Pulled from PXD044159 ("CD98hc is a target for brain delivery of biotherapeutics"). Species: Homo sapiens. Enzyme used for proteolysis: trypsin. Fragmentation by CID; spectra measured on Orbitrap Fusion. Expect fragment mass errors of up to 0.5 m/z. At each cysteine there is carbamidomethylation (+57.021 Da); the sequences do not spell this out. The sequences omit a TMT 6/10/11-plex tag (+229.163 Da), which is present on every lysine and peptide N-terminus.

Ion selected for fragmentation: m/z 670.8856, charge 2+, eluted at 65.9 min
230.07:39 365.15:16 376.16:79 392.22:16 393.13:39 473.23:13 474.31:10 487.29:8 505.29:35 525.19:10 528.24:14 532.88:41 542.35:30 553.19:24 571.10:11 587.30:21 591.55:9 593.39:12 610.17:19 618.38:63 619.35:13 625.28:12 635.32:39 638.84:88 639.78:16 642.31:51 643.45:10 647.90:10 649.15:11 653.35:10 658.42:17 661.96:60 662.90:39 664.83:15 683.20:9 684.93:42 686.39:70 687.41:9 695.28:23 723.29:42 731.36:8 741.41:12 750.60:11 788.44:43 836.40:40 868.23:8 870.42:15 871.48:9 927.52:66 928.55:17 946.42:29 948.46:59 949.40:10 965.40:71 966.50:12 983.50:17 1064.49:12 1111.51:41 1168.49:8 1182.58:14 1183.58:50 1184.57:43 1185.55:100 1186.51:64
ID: YCGILEK - secure, 99%
Elemental formula: C55[13C]8H103N11[15N]2O16S
Calculated mass: 1339.7576 Da
Share of listed intensity explained: 36%
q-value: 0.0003
Neutral mass: 1339.757 Da
Peak labels: 376.16 y1 +K; 505.29 y2 +E; 618.38 y3 +L; 731.36 y4 +I; 788.44 y5 +G; 948.46 y6 +C; 393.13 b1 +Y; 553.19 b2 +C; 610.17 b3 +G; 723.29 b4 +I; 836.40 b5 +L; 965.40 b6 +E; 487.29 y2-H2O; 365.15 a1; 525.19 a2; 695.28 a4; 661.96 precursor-H2O^2; 619.35 y3 isotope; 949.40 y6 isotope; 966.50 b6 isotope